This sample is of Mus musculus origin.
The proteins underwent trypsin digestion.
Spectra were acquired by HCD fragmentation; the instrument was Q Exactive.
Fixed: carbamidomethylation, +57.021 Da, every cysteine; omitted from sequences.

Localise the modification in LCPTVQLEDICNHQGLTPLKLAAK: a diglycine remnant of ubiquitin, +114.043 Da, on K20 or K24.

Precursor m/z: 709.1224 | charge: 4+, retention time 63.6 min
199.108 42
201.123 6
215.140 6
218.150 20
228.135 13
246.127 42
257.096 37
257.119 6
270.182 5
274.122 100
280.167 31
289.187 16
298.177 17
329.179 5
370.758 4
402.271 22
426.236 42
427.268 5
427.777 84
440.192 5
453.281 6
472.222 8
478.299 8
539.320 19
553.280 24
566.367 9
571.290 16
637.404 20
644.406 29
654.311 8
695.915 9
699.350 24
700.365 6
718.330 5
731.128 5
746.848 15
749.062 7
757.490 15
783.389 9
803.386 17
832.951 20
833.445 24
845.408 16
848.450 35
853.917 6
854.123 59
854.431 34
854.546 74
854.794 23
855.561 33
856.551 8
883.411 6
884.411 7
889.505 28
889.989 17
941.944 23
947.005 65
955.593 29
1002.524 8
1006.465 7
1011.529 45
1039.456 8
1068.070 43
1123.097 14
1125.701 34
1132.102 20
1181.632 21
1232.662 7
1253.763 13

Checked against y2 at 218.150, y3 at 289.187 and y4 at 402.271: K20 fits, no fit for K24. With the modification at K20, the peptide reads LCPTVQLEDICNHQGLTPLK(gg)LAAK.

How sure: secure, 99%
Peak annotations:
PT internal: 199.108
y2-NH3: 201.123
LT internal: 215.140
y2: 218.150
VQ internal: 228.135
a2: 246.127
b2: 274.122
PTV-H2O internal: 280.167
y3: 289.187
PTV internal: 298.177
y4: 402.271
PTVQ internal: 426.236
K(gg)LA internal: 427.268
y7++: 427.777
PLK(gg) internal: 453.281
b4: 472.222
y8++: 478.299
PTVQL internal: 539.320
b5-H2O: 553.280
PLK(gg)L internal: 566.367
b5: 571.290
PLK(gg)LA internal: 637.404
y5: 644.406
y12++: 695.915
b6: 699.350
y6: 757.490
y14++: 832.951
y22+++: 854.123
y7: 854.546
b15++: 883.411
y16++: 947.005
y8: 955.593
y17-H2O++: 1002.524
y17++: 1011.529
y18++: 1068.070
y19-H2O++: 1123.097
y10: 1125.701
y19++: 1132.102
y20++: 1181.632
y11: 1253.763